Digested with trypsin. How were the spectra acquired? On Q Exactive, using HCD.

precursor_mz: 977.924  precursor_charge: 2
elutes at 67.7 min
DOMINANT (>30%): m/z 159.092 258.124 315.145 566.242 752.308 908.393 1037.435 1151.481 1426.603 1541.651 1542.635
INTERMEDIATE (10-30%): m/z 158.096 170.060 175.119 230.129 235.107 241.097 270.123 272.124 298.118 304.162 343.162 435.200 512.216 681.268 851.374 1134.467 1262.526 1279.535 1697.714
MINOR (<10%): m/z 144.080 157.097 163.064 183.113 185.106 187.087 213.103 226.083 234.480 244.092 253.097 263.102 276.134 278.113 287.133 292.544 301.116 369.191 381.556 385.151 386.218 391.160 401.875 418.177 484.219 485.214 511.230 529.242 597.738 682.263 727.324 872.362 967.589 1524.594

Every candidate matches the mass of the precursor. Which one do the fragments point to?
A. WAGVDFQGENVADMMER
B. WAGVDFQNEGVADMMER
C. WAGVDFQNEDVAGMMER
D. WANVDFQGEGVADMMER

It's B: WAGVDFQNEGVADMMER. How many b and y ions does each candidate match? 15 for A, 17 for B, 14 for C and 11 for D.

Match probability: 0.99
Fragment matches: {"157.097": "internal GV", "159.092": "immonium W", "175.119": "y1", "226.083": "internal NE-H2O", "230.129": "a2", "235.107": "internal DF-CO", "244.092": "internal NE", "258.124": "b2", "263.102": "internal DF", "272.124": "internal GVD", "276.134": "internal FQ", "287.133": "y2-NH3", "301.116": "internal NEG", "304.162": "y2", "315.145": "b3", "343.162": "internal AGVD", "391.160": "internal DFQ", "418.177": "y3-NH3", "435.200": "y3", "511.230": "b5-H2O", "529.242": "b5", "566.242": "y4", "681.268": "y5", "752.308": "y6", "851.374": "y7", "908.393": "y8", "1037.435": "y9", "1134.467": "y10-NH3", "1151.481": "y10", "1262.526": "y11-NH3", "1279.535": "y11", "1426.603": "y12", "1524.594": "y13-NH3", "1541.651": "y13", "1697.714": "y15"}